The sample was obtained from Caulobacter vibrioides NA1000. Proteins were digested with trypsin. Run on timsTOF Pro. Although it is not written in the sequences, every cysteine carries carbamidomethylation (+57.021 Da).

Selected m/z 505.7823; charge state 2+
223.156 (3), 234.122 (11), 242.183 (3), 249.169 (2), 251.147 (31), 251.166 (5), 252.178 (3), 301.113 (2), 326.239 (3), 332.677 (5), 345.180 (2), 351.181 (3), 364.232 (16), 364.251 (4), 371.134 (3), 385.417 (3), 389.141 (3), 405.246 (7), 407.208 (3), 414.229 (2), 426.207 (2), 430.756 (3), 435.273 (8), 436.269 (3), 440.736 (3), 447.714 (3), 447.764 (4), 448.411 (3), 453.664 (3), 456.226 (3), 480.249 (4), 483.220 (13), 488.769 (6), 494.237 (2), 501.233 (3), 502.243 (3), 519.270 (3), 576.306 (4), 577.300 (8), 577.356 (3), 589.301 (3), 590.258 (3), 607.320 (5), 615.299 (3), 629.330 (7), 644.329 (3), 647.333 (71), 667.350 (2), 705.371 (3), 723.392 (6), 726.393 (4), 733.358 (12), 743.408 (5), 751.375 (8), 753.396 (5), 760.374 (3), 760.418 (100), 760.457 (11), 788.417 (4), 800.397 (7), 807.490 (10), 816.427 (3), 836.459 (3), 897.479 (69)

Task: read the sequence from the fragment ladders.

The neutral mass is 1009.550 Da for the 2+ precursor at m/z 505.7823.

y ladder as read from the C-terminus, with water plus a proton (19.018) as the base:
y(n) 519.270: +500.252 = an unassigned stretch
y(n) 576.306: +57.036 = G
y(n) 647.333: +71.027 = A
y(n) 760.418: +113.085 = L/I
y(n) 897.479: +137.061 = H
Mass difference, last y ion to MH+: 113.08 = L/I

Here is the b series, read from the N-terminus and starting from a proton (1.007):
b2 251.147: +250.140 = a gap that may be H + L/I (this step gives no order)
b3 364.232: +113.085 = L/I
b4 435.273: +71.041 = A
b6 607.320: +172.047 = a gap that may be D + G (this step gives no order)
b8 751.375: +144.055 = a gap that may be G + S (this step gives no order)
Difference between MH+ less water and the last b ion: 241.17 = a gap that may be K + L/I (this step gives no order)

Between the cleavages of b 607.320 and y 519.270, by the precursor mass: 115.03 = D

Reading, N- to C-terminus: LHLAGD{144.055}{241.17} (unresolved stretches are given as masses). L is written for L/I.

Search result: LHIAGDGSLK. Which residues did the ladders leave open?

Gap 144.055 -> GS (144.053)
Gap 241.17 -> LK (241.179)
Peptide mass: 1009.556 Da (calculated).

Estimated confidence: 99%
Annotation:
a2 223.156
b2 251.147
internal AGDG 301.113
b7++ 332.677
b3 364.232
b4 435.273
y9-NH3++ 440.736
y5-NH3 502.243
y5 519.270
y6 576.306
b6-H2O 589.301
b6 607.320
y7-H2O 629.330
y7 647.333
b8-H2O 733.358
y8-NH3 743.408
b8 751.375
y8 760.418
y9 897.479